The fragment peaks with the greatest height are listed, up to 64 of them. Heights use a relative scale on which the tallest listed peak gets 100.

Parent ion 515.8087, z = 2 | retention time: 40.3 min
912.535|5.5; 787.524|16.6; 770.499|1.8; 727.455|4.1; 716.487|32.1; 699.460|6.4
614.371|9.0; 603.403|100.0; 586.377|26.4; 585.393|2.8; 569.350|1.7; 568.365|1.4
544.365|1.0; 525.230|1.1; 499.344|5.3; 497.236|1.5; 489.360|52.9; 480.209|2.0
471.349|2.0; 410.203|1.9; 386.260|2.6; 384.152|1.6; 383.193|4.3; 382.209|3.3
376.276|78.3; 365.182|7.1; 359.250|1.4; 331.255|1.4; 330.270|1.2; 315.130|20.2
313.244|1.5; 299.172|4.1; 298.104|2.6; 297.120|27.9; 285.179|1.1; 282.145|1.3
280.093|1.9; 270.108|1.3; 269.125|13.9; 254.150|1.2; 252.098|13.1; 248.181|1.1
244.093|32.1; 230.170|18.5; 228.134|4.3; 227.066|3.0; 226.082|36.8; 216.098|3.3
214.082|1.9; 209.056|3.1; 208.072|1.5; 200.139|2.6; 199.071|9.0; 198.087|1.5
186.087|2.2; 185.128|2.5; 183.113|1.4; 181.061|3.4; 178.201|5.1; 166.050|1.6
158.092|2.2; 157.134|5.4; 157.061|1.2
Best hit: ENALNLK[TMT6plex]
Confidence: secure
Other contenders: none in contention
Bonds covered: 5 of 6
Source protein: Phosphoenolpyruvate carboxykinase, cytosolic [GTP] (Pck1, Q9Z2V4)
Species: Mus musculus
Neutral mass: 1029.603 Da
Order not fixed by the main ion series: E1-N2
Ions assigned: [(157.134, "int. AL-CO"), (158.092, "int. NA-CO"), (185.128, "int. AL"), (186.087, "int. NA"), (200.139, "int. LN-CO"), (216.098, "a2"), (226.082, "b2-H2O"), (227.066, "b2-NH3"), (228.134, "int. LN"), (230.170, "intact tag"), (244.093, "b2"), (297.120, "b3-H2O"), (298.104, "b3-NH3"), (299.172, "int. NAL"), (315.130, "b3"), (359.250, "y1-NH3"), (376.276, "y1"), (410.203, "b4-H2O"), (471.349, "y2-H2O"), (489.360, "y2"), (525.230, "b5-NH3"), (585.393, "y3-H2O"), (586.377, "y3-NH3"), (603.403, "y3"), (699.460, "y4-NH3"), (716.487, "y4"), (770.499, "y5-NH3"), (787.524, "y5")]

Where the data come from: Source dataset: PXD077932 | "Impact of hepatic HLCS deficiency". This sample is of Mus musculus origin. Sample details: run type: fraction series; material: liver; genotype: Hlcs floxed; time: 24 h fasted; tmt mix: eGFP-injected control and iCre-injected Hlcs liver knockout; fraction: 20. The protein sample was treated with trypsin for digestion. The peptide ions were fragmented by HCD; the mass spectrometer was Orbitrap Fusion Lumos.